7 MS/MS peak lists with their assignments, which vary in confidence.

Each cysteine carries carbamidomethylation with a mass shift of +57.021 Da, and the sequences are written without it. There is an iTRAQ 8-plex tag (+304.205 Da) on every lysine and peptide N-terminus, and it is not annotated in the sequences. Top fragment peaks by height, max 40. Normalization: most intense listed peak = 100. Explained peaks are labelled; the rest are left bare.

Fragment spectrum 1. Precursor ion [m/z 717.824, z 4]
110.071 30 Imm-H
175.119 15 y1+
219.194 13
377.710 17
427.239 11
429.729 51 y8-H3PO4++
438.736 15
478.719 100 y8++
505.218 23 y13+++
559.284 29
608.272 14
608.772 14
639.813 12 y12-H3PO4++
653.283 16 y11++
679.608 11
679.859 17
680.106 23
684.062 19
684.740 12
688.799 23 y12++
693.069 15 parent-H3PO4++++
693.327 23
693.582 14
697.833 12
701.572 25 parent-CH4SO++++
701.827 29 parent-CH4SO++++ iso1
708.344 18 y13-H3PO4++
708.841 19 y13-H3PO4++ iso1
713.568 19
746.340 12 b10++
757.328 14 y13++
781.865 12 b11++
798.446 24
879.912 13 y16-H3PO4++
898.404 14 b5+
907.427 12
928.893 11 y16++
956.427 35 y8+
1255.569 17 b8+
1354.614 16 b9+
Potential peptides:
1. M[+15.9949]TEDTLEDVHAFSDVRSSNAS[+79.9663]R picked at isotope +1 30%
2. M[+15.9949]TEDTLEDVHAFSDVRS[+79.9663]SNASR picked at isotope +1 30%
3. M[+15.9949]TEDTLEDVHAFSDVRSS[+79.9663]NASR picked at isotope +1 30%
Source protein: Uncharacterized protein (PTTT1_LOCUS34483, A0A8J9T7V8)
Location: 169-190
Taxon: Phaeodactylum tricornutum

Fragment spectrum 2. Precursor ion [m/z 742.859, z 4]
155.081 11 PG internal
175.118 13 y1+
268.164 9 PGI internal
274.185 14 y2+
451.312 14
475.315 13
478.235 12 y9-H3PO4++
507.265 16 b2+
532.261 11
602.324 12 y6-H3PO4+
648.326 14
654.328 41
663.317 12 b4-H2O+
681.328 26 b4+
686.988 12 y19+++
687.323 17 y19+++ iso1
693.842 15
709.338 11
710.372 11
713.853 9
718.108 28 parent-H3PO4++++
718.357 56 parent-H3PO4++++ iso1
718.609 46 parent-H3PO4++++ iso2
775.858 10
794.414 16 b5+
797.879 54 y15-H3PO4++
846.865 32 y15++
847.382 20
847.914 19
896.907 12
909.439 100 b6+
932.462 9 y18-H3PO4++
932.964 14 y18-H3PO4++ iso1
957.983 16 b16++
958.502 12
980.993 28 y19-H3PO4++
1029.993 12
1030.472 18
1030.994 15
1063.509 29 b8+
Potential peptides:
1. SDSSLDPGIVPSRPSDSHEGTTS[+79.9663]VR picked at isotope +1 60%
2. SDSSLDPGIVPSRPSDSHEGT[+79.9663]TSVR picked at isotope +1 15%
3. SDSSLDPGIVPSRPSDSHEGTT[+79.9663]SVR picked at isotope +1 10%
Source protein: K Homology domain-containing protein (PHATRDRAFT_47861, B7G561)
Location: 716-740
Taxon: Phaeodactylum tricornutum

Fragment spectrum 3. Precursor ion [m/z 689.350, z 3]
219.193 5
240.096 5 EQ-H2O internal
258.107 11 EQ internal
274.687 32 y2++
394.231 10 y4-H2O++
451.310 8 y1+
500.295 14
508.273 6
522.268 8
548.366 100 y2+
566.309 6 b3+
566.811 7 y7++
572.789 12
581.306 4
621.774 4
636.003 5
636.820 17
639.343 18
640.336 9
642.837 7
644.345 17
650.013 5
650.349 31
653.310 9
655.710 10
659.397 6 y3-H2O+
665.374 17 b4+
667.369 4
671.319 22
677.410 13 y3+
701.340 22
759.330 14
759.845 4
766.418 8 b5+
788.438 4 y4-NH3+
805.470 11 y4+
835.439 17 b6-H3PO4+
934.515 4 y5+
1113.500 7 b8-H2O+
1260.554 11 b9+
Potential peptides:
1. SSSVTS[+79.9663]PTEQEPK picked at isotope +1 98%
Modified residues: phosphorylation on S6
Calculated monoisotopic mass: 2064.0238 Da
Matched intensity: 53%
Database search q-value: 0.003
Source protein: histone acetyltransferase (PHATRDRAFT_54505, B7FZC4)
Location: 80-92
Taxon: Phaeodactylum tricornutum

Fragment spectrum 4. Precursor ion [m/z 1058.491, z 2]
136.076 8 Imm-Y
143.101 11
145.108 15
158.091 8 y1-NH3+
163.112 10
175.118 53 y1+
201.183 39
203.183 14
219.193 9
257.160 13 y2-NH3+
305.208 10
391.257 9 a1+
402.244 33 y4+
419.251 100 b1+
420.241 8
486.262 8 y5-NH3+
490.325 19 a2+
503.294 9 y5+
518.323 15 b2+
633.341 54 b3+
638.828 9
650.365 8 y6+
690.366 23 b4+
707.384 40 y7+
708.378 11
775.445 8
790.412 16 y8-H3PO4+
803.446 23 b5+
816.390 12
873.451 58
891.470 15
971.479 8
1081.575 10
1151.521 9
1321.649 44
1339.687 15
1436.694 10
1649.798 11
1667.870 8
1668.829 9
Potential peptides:
1. NVDGLYNM[+15.9949]T[+79.9663]GFTGAVR picked at isotope +1 75%
2. NVDGLY[+79.9663]NM[+15.9949]TGFTGAVR picked at isotope +1 15%
Source protein: Serine-threonine/tyrosine-protein kinase catalytic domain-containing protein (PTTT1_LOCUS35342, A0A8J9T867)
Location: 30-45
Taxon: Phaeodactylum tricornutum

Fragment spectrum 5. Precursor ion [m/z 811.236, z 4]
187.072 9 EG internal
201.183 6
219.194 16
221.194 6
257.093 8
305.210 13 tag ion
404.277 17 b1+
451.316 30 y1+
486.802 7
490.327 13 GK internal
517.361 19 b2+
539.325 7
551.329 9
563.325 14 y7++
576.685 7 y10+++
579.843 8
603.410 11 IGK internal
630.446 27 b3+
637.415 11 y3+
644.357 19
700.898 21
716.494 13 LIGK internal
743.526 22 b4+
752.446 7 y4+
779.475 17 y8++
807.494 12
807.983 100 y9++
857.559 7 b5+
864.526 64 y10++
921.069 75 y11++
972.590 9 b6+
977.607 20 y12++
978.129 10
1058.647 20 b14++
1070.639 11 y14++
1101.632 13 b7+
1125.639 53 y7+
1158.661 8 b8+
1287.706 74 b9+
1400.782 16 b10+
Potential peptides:
1. VLLLNN[+0.9840]EGEILIGKPYLDSVK picked at isotope +1 80%
2. VLLLN[+0.9840]NEGEILIGKPYLDSVK picked at isotope +1 10%
Source protein: Large ribosomal subunit protein bL21c (rpl21, A0T0G3)
Location: 39-59
Taxon: Phaeodactylum tricornutum

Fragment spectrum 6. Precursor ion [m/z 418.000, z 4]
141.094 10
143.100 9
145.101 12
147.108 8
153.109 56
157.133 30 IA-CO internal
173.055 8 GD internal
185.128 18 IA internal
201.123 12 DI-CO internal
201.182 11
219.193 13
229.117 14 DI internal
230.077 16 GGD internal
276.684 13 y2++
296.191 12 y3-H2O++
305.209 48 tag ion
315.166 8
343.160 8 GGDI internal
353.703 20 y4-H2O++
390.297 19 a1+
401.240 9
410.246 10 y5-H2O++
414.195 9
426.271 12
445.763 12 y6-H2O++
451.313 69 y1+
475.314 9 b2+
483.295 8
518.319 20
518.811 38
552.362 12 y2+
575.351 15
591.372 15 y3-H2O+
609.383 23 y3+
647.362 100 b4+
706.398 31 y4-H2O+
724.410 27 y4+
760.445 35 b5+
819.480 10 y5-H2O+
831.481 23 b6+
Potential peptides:
1. LGGDIALDGTK picked at isotope +1 99%
Modified residues: only the fixed ones
Calculated monoisotopic mass: 1666.9715 Da
Matched intensity: 71%
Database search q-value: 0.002
Source protein: Fucoxanthin-chlorophyll a-c binding protein B, chloroplastic (FCPB, Q08585)
Location: 90-100
Taxon: Phaeodactylum tricornutum

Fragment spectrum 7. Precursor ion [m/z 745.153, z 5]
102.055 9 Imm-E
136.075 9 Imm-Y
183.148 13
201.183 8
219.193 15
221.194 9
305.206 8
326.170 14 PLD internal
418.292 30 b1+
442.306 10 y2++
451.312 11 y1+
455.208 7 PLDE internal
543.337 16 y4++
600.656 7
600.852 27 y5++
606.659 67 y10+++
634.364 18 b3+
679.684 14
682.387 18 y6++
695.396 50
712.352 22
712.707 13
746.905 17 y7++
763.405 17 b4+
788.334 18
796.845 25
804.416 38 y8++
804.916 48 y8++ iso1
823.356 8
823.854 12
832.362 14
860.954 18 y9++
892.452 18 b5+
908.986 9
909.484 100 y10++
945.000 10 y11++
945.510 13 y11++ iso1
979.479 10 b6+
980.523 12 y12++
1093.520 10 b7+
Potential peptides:
1. LSEEESNES[+79.9663]EDGAAAPLDEYDSDKK picked at isotope +1 98%
Modified residues: phosphorylation on S9
Calculated monoisotopic mass: 3719.7343 Da
Matched intensity: 69%
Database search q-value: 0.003
Source protein: Purine permease (PHATRDRAFT_52619, B7GBV6)
Location: 558-582
Taxon: Phaeodactylum tricornutum

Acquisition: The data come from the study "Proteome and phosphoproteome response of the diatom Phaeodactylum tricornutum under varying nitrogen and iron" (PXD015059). The origin of the sample is Phaeodactylum tricornutum. The digestion used trypsin. Measurements were performed with LTQ Orbitrap Velos as the instrument.